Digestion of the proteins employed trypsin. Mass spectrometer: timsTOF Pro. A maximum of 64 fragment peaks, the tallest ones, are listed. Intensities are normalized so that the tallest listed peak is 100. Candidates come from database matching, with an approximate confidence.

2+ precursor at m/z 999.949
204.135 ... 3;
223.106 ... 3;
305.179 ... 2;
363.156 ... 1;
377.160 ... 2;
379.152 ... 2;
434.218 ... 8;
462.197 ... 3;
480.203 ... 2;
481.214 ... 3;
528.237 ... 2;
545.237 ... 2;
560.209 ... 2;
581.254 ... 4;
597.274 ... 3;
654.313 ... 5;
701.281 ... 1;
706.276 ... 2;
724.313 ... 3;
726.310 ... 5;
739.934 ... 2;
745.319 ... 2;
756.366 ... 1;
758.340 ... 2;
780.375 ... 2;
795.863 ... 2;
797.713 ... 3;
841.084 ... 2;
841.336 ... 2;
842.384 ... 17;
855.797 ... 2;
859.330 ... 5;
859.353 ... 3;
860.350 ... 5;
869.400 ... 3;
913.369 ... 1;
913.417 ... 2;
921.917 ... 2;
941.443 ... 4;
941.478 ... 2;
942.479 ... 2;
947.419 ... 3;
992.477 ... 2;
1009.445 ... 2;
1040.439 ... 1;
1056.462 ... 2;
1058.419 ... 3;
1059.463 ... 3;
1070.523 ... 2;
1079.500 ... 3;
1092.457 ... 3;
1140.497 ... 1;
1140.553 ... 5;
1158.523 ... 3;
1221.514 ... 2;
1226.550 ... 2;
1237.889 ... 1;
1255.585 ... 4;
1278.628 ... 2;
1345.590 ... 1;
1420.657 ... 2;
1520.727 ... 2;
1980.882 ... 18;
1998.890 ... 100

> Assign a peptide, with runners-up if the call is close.
#1 TGSYATYDAQVSTGYETGK | almost certain, 99%

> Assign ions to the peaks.
204.14 (y2 +GK) | 305.18 (y3 +T) | 434.22 (y4 +E) | 654.31 (y6 +GY) | 842.38 (y8 +ST) | 941.44 (y9 +V) | 1140.55 (y11 +AQ) | 1255.59 (y12 +D) | 795.86 (y15^2 +ATY) | 480.20 (b5) | 581.25 (b6 +T) | 859.35 (b8 +YD) | 1345.59 (b13) | 462.20 (b5-H2O) | 726.31 (b7-H2O) | 841.34 (b8-H2O) | 1040.44 (b10-H2O) | 1140.50 (b11-NH3) | 1226.55 (b12-H2O) | 1998.89 (p)